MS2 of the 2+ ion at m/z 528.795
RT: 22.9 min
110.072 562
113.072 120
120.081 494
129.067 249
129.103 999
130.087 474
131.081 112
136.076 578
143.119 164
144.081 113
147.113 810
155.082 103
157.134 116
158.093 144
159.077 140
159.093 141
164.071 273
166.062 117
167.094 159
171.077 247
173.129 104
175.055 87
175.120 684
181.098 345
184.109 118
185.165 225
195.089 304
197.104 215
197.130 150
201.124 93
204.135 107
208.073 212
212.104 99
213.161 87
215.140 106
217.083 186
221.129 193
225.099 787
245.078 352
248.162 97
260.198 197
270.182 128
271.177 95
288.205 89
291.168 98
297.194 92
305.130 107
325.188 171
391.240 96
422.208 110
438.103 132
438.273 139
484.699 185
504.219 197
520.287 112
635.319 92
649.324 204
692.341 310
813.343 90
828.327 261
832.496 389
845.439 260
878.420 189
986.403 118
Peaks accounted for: {"129.103": "y1-H2O", "147.113": "y1", "225.099": "b2", "110.072": "immonium H", "120.081": "immonium F", "130.087": "y1-NH3", "832.496": "y8", "197.104": "a2", "325.188": "int(PGGL)", "438.273": "int(PGGLL)", "520.287": "p-NH3++", "212.104": "int(PGG)", "248.162": "y2"}
Top candidate: SHPGGLLFTK (fairly high)
Modified residues: none
Calculated mass: 1055.5764 Da
Matched intensity: 37%
Backbone bonds with an ion: 3 of 9
Residues the ladder does not order: S1-H2, P3-F8

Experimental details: The digesting enzyme was trypsin. Fragmentation method: HCD.